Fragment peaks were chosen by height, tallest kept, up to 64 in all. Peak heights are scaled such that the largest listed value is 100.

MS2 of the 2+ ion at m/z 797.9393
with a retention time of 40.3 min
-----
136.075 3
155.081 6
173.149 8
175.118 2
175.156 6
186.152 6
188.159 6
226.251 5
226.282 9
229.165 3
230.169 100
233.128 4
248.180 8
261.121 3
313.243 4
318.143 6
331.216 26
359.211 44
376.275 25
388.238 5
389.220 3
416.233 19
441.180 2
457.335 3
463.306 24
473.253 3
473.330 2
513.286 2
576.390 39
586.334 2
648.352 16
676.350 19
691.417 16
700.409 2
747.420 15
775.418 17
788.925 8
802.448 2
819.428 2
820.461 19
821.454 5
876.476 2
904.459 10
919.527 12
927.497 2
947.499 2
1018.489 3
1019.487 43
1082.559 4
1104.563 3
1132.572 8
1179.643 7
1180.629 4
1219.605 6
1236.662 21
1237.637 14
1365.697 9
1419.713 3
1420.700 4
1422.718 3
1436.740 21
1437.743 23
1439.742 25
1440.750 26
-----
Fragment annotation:
* 230.17 = whole tag
* 359.21 = b1
* 1019.49 = b7
* 576.39 = y3
* 331.22 = a1
* 376.28 = y1
* 463.31 = y2
* 1236.66 = y9
* 676.35 = b4
* 820.46 = y5
* 416.23 = b2
* 775.42 = b5
* 648.35 = a4
* 691.42 = y4
* 747.42 = a5
* 919.53 = y6
* 904.46 = b6
* 788.93 = parent-18^2+
* 1132.57 = b8
* 1179.64 = y8
* 318.14 = internal GPY
* 155.08 = internal GP
* 1219.61 = b9
* 388.24 = a2
* 233.13 = internal PY-28
* 261.12 = internal PY
* 136.08 = imm. Y
* 802.45 = y5-18
* 513.29 = b3
Interpretation: [TMT6plex]-EGPYVEDLSK[TMT6plex] - 99%
PTMs: a TMT 6/10/11-plex tag on the N-terminus and a TMT 6/10/11-plex tag on K10
Chemical formula: C66[13C]8H117N13[15N]2O23
Mass error: -1.0 ppm
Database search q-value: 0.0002
Source protein: Kinesin-like protein KIF16B (KIF16B, Q96L93)
Residues: 180-189
Species: Homo sapiens

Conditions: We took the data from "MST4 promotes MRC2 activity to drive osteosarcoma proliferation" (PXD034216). organism=Homo sapiens. Recorded for this sample: strain: SaOS-2; material: osteosarcoma cells; tmt mix: MST4 overexpression and empty vector control, three replicates each. Cleavage enzyme: trypsin. The instrument was Orbitrap Fusion, and the fragmentation method was HCD.